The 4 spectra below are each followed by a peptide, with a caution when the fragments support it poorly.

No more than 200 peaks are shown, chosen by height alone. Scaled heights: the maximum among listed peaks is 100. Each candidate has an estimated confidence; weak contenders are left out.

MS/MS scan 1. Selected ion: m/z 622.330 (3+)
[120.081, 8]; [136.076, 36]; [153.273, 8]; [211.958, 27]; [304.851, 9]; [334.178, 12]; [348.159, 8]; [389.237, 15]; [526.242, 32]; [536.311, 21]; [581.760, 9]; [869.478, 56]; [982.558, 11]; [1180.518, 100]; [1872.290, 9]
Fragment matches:
y3 +LEK 389.237
y4 +F 536.311
y7 +GYL 869.478
y8 +L 982.558
int LGY 334.178
imm(F) 120.081
imm(Y) 136.076
Call: YSTAFEALLGYLFLEK
Probability correct: 90%
Backbone bonds with an ion: 4 of 15
Protein: Mini-ribonuclease 3 (mrnC, O31418)
Location: 101-116
Protein's organism: Bacillus subtilis

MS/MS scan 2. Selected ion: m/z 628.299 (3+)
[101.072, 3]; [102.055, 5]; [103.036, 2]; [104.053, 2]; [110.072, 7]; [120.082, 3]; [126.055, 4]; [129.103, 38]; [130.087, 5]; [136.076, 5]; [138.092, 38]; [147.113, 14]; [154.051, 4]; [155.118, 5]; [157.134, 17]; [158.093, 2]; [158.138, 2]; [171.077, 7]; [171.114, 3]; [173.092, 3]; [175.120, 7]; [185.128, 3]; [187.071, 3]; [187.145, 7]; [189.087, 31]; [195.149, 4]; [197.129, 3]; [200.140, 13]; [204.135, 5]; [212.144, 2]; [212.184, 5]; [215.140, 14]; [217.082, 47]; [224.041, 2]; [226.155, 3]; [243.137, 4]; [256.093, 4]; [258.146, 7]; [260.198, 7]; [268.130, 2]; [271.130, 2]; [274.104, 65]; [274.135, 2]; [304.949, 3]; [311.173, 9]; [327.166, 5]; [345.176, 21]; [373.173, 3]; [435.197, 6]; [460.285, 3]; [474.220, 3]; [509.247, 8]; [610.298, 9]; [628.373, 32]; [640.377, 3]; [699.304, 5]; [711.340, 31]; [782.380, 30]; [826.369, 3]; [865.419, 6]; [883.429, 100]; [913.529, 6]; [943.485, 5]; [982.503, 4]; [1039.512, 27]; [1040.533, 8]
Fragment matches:
y1 +R 175.120
y12²⁺ 711.340
b2 +KA 200.140
b10²⁺ 610.298
y1-NH3 158.093
imm(Q) 101.072
imm(E) 102.055
imm(M) 104.053
imm(F) 120.082
Call: KAFDQGEWRTM(ox)SPASR
Probability correct: 90%
Backbone bonds with an ion: 4 of 15
Protein: Putative aldehyde dehydrogenase DhaS (dhaS, O34660)
Location: 68-83
Protein's organism: Bacillus subtilis

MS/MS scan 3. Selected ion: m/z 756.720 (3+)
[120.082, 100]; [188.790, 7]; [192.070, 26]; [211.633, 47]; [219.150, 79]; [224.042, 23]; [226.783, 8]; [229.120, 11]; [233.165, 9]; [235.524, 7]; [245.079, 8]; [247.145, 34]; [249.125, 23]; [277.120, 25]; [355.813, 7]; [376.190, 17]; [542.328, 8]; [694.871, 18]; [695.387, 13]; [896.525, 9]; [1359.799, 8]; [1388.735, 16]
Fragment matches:
y5 542.328
y12 1388.735
y12²⁺ 694.871
b2 +VF 247.145
b3 +E 376.190
a2 219.150
int ID 229.120
int DE 245.079
int FE-CO 249.125
int FE 277.120
imm(F) 120.082
Call: VFEFIDEPYELTDKPNAIK
Probability correct: 60%

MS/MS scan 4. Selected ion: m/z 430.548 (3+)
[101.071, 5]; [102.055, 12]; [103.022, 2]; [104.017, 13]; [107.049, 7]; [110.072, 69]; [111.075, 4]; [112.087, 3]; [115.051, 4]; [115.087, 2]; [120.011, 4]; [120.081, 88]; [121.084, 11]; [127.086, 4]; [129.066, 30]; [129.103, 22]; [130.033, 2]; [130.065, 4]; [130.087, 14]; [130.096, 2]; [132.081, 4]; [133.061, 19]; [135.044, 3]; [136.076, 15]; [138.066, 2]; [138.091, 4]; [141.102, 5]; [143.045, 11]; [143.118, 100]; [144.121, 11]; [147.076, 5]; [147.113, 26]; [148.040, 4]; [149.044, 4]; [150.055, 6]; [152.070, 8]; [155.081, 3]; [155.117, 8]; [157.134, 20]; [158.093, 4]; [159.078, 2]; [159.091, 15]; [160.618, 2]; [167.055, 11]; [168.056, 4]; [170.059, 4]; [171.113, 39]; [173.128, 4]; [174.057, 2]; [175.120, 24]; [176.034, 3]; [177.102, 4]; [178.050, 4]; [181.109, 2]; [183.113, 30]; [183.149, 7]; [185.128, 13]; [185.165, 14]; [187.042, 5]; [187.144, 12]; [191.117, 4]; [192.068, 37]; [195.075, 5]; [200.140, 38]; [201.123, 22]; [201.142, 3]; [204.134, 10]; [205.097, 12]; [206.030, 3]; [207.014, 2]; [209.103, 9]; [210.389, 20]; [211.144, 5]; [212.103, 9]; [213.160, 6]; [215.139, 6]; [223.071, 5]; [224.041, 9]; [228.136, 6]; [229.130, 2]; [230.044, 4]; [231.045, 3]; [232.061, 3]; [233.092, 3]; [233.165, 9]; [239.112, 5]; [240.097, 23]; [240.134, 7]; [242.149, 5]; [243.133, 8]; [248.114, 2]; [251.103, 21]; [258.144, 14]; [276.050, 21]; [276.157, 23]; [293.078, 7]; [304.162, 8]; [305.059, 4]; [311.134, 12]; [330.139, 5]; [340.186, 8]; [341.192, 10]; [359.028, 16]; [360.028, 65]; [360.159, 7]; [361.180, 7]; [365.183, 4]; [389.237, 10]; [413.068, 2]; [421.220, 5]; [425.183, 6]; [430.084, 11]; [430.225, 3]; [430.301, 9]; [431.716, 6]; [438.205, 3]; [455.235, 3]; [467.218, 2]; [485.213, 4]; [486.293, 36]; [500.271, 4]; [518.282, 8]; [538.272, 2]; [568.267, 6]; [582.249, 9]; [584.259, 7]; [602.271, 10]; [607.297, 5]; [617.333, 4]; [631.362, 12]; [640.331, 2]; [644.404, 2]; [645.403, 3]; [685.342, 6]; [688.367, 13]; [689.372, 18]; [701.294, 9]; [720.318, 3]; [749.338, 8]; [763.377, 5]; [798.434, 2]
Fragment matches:
y1 +K 147.113
y2 +G 204.134
y3 +H 341.192
y4 +N 455.235
y5 +M(ox) 602.271
y6 +F 749.338
b6 688.367
y1-H2O 129.103
y1-NH3 130.087
y4-NH3 438.205
y5-CH4SO 538.272
y6-CH4SO 685.342
b2-H2O 240.097
b3-H2O 311.134
a1 102.055
imm(Q) 101.071
imm(H) 110.072
imm(F) 120.081
imm(H) M+1 111.075
imm(F) M+1 121.084
Call: EQAVLFM(ox)NHGK
Probability correct: 98%
Backbone bonds with an ion: 6 of 10
Protein: scyllo-inositol 2-dehydrogenase (NADP(+)) IolU (iolU, O05265)
Location: 78-88
Protein's organism: Bacillus subtilis

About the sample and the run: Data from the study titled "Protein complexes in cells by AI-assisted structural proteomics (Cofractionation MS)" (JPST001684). Sampled organism(s): Bacillus subtilis subsp. subtilis str. 168. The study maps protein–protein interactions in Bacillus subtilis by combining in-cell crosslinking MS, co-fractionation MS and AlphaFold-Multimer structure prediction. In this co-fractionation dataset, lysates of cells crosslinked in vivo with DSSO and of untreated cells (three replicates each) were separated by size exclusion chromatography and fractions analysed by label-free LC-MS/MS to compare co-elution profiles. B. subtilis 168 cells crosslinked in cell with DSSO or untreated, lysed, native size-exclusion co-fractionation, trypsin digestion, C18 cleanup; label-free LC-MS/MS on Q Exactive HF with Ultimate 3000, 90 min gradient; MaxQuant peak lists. Digested with trypsin.